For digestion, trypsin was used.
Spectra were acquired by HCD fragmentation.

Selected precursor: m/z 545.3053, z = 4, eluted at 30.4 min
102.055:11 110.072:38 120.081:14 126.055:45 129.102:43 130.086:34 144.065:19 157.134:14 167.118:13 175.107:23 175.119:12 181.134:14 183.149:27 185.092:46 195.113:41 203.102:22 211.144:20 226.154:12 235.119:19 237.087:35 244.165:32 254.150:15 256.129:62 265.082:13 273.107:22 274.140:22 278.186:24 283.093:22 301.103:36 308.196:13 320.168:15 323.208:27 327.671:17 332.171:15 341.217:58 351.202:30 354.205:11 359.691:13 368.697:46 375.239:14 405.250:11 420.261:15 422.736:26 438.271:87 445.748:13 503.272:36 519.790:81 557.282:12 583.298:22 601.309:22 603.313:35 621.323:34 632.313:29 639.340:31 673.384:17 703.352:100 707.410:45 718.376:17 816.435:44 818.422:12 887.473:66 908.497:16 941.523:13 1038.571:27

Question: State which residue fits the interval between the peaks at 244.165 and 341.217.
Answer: The gap amounts to 97.052; the matching residue is proline (P) at residue mass 97.053.

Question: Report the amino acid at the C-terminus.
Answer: The residue is lysine (K).

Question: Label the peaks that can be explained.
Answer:
244.165	y2
341.217	y3
438.271	y4
707.410	y7
354.205	y7++
422.736	y8++
941.523	y9
1038.571	y10
519.790	y10++
673.384	y13++
301.103	b2
639.340	b5
320.168	b5++
368.697	b6++
129.102	y1-H2O
130.086	y1-NH3
226.154	y2-H2O
323.208	y3-H2O
420.261	y4-H2O
283.093	b2-H2O
621.323	b5-H2O
718.376	b6-H2O
359.691	b6-H2O++
144.065	a1
273.107	a2
308.196	int(PPL)
332.171	int(PPH)
405.250	int(PPPL)
601.309	int(PPHPAT)
102.055	E immonium
110.072	H immonium

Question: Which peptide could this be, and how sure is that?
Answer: [+42.0106]-EEIKPPPPPLPPHPATPPPK, 99%

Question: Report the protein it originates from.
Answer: Glyceraldehyde-3-phosphate dehydrogenase, testis-specific (GAPDHS, O14556), residues 49 to 68.